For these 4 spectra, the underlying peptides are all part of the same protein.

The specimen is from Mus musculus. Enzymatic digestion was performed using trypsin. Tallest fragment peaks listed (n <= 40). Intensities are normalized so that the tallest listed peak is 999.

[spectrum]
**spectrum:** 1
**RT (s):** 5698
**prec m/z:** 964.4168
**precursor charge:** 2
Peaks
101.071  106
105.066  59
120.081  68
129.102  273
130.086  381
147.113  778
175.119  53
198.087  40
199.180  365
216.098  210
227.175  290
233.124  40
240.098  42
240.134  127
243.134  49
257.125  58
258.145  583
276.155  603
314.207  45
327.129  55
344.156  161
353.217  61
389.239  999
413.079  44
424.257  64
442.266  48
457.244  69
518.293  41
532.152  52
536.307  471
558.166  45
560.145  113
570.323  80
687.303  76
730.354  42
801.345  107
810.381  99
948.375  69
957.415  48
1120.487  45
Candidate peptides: {"LLSQQC(cam)SYM(ox)GGC(triox)FLEK": "90%"}
What each peak is: 101.07 [immonium Q], 120.08 [immonium F], 129.10 [y1-H2O], 130.09 [y1-NH3], 147.11 [y1], 198.09 [int SQ-H2O], 199.18 [a2], 216.10 [int SQ], 227.18 [b2], 243.13 [int LE], 257.13 [int QQ], 258.15 [y2-H2O], 276.16 [y2], 314.21 [b3], 344.16 [int SQQ], 389.24 [y3], 413.08 [int M(ox)GGC(triox)], 424.26 [b4-H2O], 442.27 [b4], 457.24 [int LSQQ], 518.29 [y4-H2O], 536.31 [y4], 558.17 [int C(cam)SYM(ox)], 570.32 [b5], 687.30 [y5], 730.35 [b6], 801.35 [y7], 948.38 [y8]

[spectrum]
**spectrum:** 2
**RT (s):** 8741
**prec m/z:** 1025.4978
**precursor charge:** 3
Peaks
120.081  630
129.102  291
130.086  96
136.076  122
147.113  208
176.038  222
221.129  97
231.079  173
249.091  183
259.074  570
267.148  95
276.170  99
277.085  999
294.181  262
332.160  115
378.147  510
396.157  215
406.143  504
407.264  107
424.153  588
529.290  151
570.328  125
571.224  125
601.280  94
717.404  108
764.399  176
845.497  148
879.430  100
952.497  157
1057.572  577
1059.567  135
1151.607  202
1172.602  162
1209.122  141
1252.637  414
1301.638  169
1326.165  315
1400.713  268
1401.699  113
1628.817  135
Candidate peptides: {"(fo)-M(ox)TFFSDGELVFKDIVEDPDKFYIFK": "90%"}
What each peak is: 120.08 [immonium F], 129.10 [y1-H2O], 130.09 [y1-NH3], 136.08 [immonium Y], 147.11 [y1], 176.04 [b1], 249.09 [a2], 259.07 [b2-H2O], 276.17 [y2-H2O], 277.09 [b2], 294.18 [y2], 396.16 [a3], 406.14 [b3-H2O], 407.26 [y3], 424.15 [b3], 529.29 [y8++], 570.33 [y4], 571.22 [b4], 717.40 [y5], 764.40 [int PDKFYI], 845.50 [y6], 952.50 [y15++], 1057.57 [y8], 1151.61 [y19++], 1172.60 [y9], 1209.12 [y20++], 1252.64 [y21++], 1301.64 [y10], 1326.17 [y22++], 1400.71 [y11], 1628.82 [y13]

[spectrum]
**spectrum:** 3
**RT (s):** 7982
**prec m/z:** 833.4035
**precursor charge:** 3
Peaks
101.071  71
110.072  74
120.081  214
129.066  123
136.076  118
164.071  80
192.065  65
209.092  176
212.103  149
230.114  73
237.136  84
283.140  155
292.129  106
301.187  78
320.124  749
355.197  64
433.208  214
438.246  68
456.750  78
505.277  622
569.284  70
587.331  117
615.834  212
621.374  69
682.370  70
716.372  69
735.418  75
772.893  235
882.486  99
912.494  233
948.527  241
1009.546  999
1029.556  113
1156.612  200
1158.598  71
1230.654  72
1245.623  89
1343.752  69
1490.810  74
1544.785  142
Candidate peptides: {"(fo)-YQLYTGAEPTTSEFTVLMHGPK": "90%"}
What each peak is: 101.07 [immonium Q], 110.07 [immonium H], 120.08 [immonium F], 136.08 [immonium Y], 164.07 [a1], 192.07 [b1], 212.10 [int TGA-H2O], 230.11 [int TGA], 292.13 [a2], 301.19 [y3], 320.12 [b2], 433.21 [b3], 438.25 [y4], 569.28 [y5], 682.37 [y6], 772.89 [y14++], 882.49 [y8], 1029.56 [y9], 1158.60 [y10], 1245.62 [y11], 1544.79 [y14]

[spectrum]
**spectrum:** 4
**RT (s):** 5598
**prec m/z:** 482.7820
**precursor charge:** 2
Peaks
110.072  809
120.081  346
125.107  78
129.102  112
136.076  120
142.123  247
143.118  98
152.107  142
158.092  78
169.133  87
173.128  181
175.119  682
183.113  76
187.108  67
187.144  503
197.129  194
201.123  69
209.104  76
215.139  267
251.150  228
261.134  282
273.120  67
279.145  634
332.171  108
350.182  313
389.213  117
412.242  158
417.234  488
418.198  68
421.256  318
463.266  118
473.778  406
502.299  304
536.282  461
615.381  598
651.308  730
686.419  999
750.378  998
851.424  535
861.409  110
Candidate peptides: {"(fo)-IHALLVDR": "90%"}
What each peak is: 110.07 [immonium H], 158.09 [y1-NH3], 175.12 [y1], 209.10 [int HA], 251.15 [a2], 261.13 [b2-H2O], 273.12 [y2-NH3], 279.15 [b2], 332.17 [b3-H2O], 350.18 [b3], 389.21 [y3], 412.24 [y7++], 463.27 [b4], 473.78 [p-H2O++], 502.30 [y4], 615.38 [y5], 686.42 [y6]

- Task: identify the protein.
  Sarcalumenin (Srl, Q7TQ48).

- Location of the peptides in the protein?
  YQLYTGAEPTTSEFTVLMHGPK (120-141), IHALLVDR (341-348), MTFFSDGELVFKDIVEDPDKFYIFK (357-381), LLSQQCSYMGGCFLEK (414-429).

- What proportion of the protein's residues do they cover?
  Of 472 residues, they cover 71 (15%).